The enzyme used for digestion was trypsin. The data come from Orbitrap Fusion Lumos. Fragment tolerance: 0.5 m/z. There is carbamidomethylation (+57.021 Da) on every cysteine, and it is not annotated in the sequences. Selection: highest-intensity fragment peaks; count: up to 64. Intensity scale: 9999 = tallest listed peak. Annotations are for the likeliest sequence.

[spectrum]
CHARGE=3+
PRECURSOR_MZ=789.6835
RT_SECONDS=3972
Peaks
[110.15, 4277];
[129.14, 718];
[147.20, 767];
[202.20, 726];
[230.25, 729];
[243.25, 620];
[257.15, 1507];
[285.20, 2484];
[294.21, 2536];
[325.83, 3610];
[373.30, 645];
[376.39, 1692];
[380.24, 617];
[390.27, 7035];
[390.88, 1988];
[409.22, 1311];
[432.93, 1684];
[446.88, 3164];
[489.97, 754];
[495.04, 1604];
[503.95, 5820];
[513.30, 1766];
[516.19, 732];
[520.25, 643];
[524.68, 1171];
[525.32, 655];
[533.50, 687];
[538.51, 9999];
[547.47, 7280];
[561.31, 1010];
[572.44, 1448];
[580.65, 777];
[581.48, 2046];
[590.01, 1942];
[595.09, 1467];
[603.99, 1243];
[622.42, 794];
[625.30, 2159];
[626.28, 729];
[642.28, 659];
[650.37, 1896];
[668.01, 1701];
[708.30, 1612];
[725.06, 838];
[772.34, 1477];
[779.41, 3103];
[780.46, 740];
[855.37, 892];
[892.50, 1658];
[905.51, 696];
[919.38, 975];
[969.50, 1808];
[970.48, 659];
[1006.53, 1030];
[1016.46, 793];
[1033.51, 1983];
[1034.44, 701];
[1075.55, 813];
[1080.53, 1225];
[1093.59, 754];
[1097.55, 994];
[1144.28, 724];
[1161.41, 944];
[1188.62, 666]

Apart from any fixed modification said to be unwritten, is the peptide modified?
Modified: yes (oxidation on M14 and oxidation on M18).

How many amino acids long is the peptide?
A total of 19 residues.

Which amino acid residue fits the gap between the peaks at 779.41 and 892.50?
The difference is 113.09, which corresponds to leucine or isoleucine (L/I), residue mass 113.08.

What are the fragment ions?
[(147.20, "y1 +K"), (294.21, "y2 +M[Oxidation]"), (409.22, "y3 +D"), (625.30, "y5 +SE"), (772.34, "y6 +M[Oxidation]"), (919.38, "y7 +F"), (1033.51, "y8 +N"), (1161.41, "y9 +Q"), (581.48, "y9++"), (285.20, "b2 +HF"), (513.30, "b4 +ID"), (650.37, "b5 +H"), (325.83, "b5++"), (779.41, "b6 +E"), (390.27, "b6++"), (892.50, "b7 +I"), (446.88, "b7++"), (1006.53, "b8 +N"), (503.95, "b8++"), (1093.59, "b9 +S"), (547.47, "b9++"), (603.99, "b10++ +I"), (668.01, "b11++ +Q"), (725.06, "b12++ +N"), (129.14, "y1-H2O"), (520.25, "y4-H2O"), (1016.46, "y8-NH3"), (572.44, "y9-H2O++"), (380.24, "b3-H2O"), (1075.55, "b9-H2O"), (1188.62, "b10-H2O"), (595.09, "b10-H2O++"), (622.42, "a5"), (257.15, "a2 or b4++"), (538.51, "b9-H2O++ or y4"), (110.15, "imm. H"), (626.28, "y5 isotope"), (780.46, "b6 isotope"), (1034.44, "y8 isotope")]

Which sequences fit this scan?
- HFIDHEINSIQNFM[Oxidation]SEDM[Oxidation]K (prob. 99%)

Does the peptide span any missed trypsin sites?
Missed cleavages: none.